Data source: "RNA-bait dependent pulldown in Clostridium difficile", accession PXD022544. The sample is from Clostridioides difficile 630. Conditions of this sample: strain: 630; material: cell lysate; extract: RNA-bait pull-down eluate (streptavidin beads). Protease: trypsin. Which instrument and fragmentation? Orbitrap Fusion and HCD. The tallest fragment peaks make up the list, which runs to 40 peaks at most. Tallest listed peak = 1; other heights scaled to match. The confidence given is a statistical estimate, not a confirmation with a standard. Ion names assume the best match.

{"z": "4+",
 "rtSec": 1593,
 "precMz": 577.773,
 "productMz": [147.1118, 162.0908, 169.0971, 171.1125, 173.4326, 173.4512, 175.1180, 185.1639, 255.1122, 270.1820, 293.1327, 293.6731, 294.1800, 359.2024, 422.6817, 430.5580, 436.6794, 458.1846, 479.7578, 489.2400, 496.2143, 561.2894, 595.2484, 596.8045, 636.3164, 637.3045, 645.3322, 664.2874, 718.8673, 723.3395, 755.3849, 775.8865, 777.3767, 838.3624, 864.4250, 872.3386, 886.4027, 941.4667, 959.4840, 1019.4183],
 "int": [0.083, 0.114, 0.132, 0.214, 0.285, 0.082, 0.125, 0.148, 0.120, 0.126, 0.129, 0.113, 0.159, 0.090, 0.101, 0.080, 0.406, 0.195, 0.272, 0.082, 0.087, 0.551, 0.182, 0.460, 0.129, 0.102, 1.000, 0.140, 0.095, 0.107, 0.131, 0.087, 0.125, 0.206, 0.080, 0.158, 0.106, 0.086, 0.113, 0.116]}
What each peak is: 175.12 = y1 +R, 359.20 = y3 +PS, 293.67 = y5^2+ +AR, 479.76 = y9^2+, 561.29 = y10^2+ +Y, 596.80 = y11^2+ +A, 645.33 = y12^2+ +P, 430.56 = y12^3+, 718.87 = y13^2+ +F, 775.89 = y14^2+ +N, 458.18 = b3 +[Delta:H(2)C(2)]-YMH, 595.25 = b4 +H, 872.34 = b6 +YN, 436.68 = b6^2+, 1019.42 = b7 +F, 755.38 = y7-17, 941.47 = y9-17, 636.32 = y12-18^2+, 162.09 = a1, 293.13 = a2, 169.10 = int PA
Candidate: [Delta:H(2)C(2)]-YMHHYNFPAYSVGEARPSR
Assignment confidence: probable
Modifications: an acetaldehyde adduct on the N-terminus
Calculated monoisotopic mass: 2307.0644 Da
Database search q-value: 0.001
Precursor neutral mass: 2307.063 Da
Stretches of unproven order: Y1-H3, S11-E14, A15-R16, P17-S18